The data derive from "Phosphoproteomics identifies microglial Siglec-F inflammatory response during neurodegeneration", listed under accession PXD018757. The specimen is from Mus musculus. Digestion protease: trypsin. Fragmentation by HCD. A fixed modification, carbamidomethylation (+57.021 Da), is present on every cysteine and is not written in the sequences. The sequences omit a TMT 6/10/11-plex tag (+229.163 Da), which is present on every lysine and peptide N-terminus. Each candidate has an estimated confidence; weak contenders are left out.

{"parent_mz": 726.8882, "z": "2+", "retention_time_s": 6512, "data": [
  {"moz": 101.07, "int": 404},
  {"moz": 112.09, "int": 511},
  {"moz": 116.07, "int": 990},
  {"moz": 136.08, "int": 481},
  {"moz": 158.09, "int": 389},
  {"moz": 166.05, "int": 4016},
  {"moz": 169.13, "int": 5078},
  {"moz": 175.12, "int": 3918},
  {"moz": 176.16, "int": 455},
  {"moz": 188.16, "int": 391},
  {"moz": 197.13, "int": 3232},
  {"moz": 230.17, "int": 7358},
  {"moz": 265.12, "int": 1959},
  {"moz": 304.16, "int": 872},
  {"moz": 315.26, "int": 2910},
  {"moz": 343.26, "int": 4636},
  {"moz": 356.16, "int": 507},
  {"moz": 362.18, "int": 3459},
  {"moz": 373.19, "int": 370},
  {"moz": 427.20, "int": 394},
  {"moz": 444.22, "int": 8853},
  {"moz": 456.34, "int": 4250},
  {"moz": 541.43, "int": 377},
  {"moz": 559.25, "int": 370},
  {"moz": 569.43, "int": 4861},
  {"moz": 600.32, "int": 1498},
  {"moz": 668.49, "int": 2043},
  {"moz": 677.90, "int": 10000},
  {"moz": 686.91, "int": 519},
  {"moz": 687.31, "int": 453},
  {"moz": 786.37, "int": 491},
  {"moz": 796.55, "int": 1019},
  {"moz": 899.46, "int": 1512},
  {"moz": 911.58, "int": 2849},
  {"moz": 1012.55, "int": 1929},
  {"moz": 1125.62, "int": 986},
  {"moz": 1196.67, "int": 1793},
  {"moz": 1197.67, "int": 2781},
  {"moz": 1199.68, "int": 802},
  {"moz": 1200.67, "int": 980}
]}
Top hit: LLLVQDAS[Phospho]ER
Estimated probability: 0.99
Precursor error: +2.1 ppm
Share of listed intensity explained: 67%
Bond coverage: 8 of 9
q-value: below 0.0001
Organism: Mus musculus
Neutral mass: 1451.762 Da
Peak labels: imm Q = 101.07; imm R-NH3 = 112.09; y1-NH3 = 158.09; y1 = 175.12; tag ion = 230.17; y2 = 304.16; a1 = 315.26; b1 = 343.26; y3-H3PO4 = 373.19; y4-H3PO4 = 444.22; b2 = 456.34; a3 = 541.43; y5-H3PO4 = 559.25; b3 = 569.43; b4 = 668.49; parent-H3PO4 2+ = 677.90; y6-H3PO4 = 687.31; y7-H3PO4 = 786.37; b5 = 796.55; y8-H3PO4 = 899.46; b6 = 911.58; y9-H3PO4 = 1012.55